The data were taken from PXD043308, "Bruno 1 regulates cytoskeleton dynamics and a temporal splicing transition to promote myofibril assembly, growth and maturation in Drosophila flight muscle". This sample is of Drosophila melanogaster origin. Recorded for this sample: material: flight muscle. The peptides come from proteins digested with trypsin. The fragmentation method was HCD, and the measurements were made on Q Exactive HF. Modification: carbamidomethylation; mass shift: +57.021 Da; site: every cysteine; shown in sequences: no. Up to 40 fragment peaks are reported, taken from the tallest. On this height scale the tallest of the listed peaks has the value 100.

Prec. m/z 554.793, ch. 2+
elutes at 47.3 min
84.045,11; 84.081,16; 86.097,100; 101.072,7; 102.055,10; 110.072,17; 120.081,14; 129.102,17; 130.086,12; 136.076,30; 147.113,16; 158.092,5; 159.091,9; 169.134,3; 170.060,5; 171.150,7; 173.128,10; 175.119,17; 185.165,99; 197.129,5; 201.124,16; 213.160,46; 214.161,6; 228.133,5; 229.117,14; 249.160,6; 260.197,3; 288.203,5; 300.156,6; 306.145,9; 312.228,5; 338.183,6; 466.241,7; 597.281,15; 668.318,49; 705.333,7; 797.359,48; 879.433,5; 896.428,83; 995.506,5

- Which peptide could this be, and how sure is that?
  #1 LVVEAMQYR [confident]

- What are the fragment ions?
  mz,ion
86.097,L/I immonium
185.165,a2
896.428,y7
668.318,y5
797.359,y6
213.160,b2
136.076,Y immonium
175.119,y1
201.124,internal VE-CO
597.281,y4
229.117,internal VE
84.045,E-H2O immonium
102.055,E immonium
101.072,Q immonium
466.241,y3
338.183,y2
214.161,b2 13C
300.156,internal VEA
312.228,b3
158.092,y1-NH3
995.506,y8

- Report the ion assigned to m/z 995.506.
  At m/z 995.506: y8, corresponding to the last 8 residues (VVEAMQYR), charge 1+.